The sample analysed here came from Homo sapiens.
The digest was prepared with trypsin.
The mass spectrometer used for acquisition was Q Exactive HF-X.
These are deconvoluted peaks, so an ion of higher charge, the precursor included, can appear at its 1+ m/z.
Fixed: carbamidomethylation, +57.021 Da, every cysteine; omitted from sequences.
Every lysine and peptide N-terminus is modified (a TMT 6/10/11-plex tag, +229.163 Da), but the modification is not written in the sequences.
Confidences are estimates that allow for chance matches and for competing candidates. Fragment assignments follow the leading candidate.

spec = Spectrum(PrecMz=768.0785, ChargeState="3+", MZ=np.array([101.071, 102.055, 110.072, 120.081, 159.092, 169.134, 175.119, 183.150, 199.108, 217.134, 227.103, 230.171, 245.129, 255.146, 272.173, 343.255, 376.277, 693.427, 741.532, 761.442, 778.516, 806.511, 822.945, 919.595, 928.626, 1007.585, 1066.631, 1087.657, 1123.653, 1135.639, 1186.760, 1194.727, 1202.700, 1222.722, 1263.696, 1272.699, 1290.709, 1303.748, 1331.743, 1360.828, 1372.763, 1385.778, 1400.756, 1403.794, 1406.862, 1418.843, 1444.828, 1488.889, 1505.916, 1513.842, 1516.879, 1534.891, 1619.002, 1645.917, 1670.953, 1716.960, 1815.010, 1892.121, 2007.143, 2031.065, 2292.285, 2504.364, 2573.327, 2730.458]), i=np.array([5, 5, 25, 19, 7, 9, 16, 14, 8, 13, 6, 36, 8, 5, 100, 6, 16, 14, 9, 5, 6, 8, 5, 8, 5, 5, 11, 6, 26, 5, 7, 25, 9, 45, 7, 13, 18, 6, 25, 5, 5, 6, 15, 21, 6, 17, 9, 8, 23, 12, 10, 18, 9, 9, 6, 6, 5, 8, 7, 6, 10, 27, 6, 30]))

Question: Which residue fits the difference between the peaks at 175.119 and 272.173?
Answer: The separation is 97.054, consistent with proline (P) at residue mass 97.053.

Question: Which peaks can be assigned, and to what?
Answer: 101.07 = immonium Q, 110.07 = immonium H, 120.08 = immonium F, 175.12 = y1+, 230.17 = intact tag, 255.15 = y2-NH3+, 272.17 = y2+, 343.26 = b1+, 761.44 = b5+, 822.95 = b12++, 1007.59 = b7+, 1135.64 = b8+, 1263.70 = b9+, 1372.76 = a10+, 1400.76 = b10+, 1513.84 = b11+, 2031.07 = b16+

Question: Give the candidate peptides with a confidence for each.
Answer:
  IGPYTFVQQHLMIGTDPR	0.99